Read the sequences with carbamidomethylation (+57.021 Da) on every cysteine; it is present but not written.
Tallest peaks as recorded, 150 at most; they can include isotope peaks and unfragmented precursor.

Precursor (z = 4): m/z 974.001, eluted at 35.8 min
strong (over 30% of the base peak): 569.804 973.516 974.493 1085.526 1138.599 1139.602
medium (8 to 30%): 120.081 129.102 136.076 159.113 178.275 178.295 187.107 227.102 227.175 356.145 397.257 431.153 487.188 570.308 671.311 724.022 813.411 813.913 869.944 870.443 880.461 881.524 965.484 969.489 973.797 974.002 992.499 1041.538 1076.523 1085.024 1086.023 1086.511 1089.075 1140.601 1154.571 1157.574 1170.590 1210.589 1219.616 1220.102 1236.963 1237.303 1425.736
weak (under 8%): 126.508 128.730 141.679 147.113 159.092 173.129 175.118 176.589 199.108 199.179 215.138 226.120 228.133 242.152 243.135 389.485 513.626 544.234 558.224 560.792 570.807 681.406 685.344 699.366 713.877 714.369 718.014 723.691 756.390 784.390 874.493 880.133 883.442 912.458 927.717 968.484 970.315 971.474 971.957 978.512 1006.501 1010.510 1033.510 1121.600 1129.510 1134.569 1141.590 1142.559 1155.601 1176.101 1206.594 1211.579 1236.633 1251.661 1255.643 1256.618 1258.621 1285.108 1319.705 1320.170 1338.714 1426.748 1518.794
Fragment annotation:
147.113: y(1) +K
397.257: y(3) +HL
681.406: y(6) +GNL
881.524: y(8) +SL
1041.538: y(9) +C
1138.599: y(10) +P
569.804: y(10) 2+
1251.661: y(11) +L
1338.714: y(12) +S
1425.736: y(13) +S
513.626: y(14) 3+ +I
1155.601: y(21) 2+
1518.794: y(27) 2+
187.107: b(2) +SV
1006.501: b(18) 2+
129.102: y(1)-H2O
560.792: y(10)-H2O 2+
159.113: a(2)
969.489: precursor-H2O 4+
974.002: precursor 4+
356.145: int PEE
431.153: int SNND
487.188: int PEEM
558.224: int PEEMA
570.308: y(10) 2+ isotope
570.807: y(10) 2+ 2nd isotope
1139.602: y(10) isotope
1140.601: y(10) 2nd isotope
1426.748: y(13) isotope
Peptide call: SVPEEMALLQSLERLDLSNNDISSLPCSLGNLHLK
Confidence: 0.90
Mods: only the fixed ones | Molecular formula: C166H278N46O57S2 | Calculated mass: 3891.9710 Da | Taxon: Mus musculus

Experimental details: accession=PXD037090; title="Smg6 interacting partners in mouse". The sample originates from Mus musculus. Experimental condition: material: chromatoid body from testis; genotype: control (Smg6 floxed, Ngn3-Cre negative); extract: DDX4 immunoprecipitation (chromatoid body isolation). Protease used: trypsin. The spectra come from LTQ Orbitrap Elite, and fragmentation was by HCD.